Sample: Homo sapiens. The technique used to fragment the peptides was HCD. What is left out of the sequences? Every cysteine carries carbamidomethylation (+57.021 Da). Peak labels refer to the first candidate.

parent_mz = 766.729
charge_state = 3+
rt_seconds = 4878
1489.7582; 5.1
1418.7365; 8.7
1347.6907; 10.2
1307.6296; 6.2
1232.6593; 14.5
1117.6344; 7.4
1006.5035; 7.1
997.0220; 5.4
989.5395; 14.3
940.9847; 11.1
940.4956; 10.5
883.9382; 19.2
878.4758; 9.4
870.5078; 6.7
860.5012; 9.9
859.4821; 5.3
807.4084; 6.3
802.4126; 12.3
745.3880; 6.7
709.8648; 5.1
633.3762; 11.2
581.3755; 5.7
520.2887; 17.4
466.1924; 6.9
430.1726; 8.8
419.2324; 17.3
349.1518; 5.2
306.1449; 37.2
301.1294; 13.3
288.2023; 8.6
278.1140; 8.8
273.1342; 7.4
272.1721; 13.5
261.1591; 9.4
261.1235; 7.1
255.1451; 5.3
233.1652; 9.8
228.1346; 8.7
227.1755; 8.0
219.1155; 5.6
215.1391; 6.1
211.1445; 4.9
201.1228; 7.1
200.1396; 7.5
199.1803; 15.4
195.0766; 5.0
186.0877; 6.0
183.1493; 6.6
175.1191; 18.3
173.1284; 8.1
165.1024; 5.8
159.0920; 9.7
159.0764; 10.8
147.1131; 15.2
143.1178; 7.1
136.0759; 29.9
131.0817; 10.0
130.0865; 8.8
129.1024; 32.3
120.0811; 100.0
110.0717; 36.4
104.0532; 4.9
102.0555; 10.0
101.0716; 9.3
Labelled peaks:
102.0555,imm(E)
120.0811,imm(F)
131.0817,a2
136.0759,imm(Y)
159.0764,b2
175.1191,y1
186.0877,internal NA
199.1803,internal LI-CO
200.1396,internal NL-CO
215.1391,internal IT
227.1755,internal LI
228.1346,internal NL
233.1652,internal FL-CO
255.1451,y2-NH3
261.1591,internal FL
272.1721,y2
278.1140,internal YN
306.1449,b3
349.1518,internal YNA
419.2324,b4
520.2887,y4
633.3762,y5
709.8648,y12++
745.3880,y13++
802.4126,y14++
860.5012,y7
883.9382,y15++
940.4956,y16++
989.5395,y8
997.0220,y17++
1117.6344,y9
1232.6593,y10
1347.6907,y11
1418.7365,y12
1489.7582,y13
Assignment: SAFLIYNAADDKENLITFPR (very high)
PTMs: none
Formula: C105H160N26O32
Explained intensity: 64%
Bond coverage: 16 of 19
Source protein: Acetyl-coenzyme A thioesterase (ACOT12, Q8WYK0)
Position in protein: 283-302
Taxon: Homo sapiens
Observed mass: 2297.165 Da